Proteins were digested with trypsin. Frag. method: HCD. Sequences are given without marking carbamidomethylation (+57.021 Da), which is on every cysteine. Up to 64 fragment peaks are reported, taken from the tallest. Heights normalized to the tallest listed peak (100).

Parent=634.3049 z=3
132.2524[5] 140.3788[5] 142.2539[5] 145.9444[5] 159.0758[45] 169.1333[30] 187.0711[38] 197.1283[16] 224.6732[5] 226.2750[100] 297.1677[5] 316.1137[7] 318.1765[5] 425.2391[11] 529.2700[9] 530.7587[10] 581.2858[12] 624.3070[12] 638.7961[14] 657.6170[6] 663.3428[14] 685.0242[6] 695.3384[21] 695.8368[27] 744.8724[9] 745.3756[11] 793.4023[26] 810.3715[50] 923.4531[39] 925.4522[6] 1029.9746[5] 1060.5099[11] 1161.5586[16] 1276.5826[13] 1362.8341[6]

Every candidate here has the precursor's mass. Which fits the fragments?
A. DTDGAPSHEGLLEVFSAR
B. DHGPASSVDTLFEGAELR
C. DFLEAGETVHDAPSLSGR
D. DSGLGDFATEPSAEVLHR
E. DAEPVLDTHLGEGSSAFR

E
Series b and y, matched ions: 0 for A, 0 for B, 0 for C, 0 for D and 14 for E.

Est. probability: 0.99
Fragment ions: 624.3070 is y6, 810.3715 is y8, 923.4531 is y9, 1060.5099 is y10, 530.7587 is y10²⁺, 1161.5586 is y11, 581.2858 is y11²⁺, 1276.5826 is y12, 638.7961 is y12²⁺, 695.3384 is y13²⁺, 744.8724 is y14²⁺, 793.4023 is y15²⁺, 529.2700 is y15³⁺, 187.0711 is b2, 316.1137 is b3, 159.0758 is a2, 169.1333 is internal PV-CO, 197.1283 is internal PV, 425.2391 is internal PVLD, 663.3428 is internal PVLDTH, 695.8368 is y13²⁺ M+1, 745.3756 is y14²⁺ M+1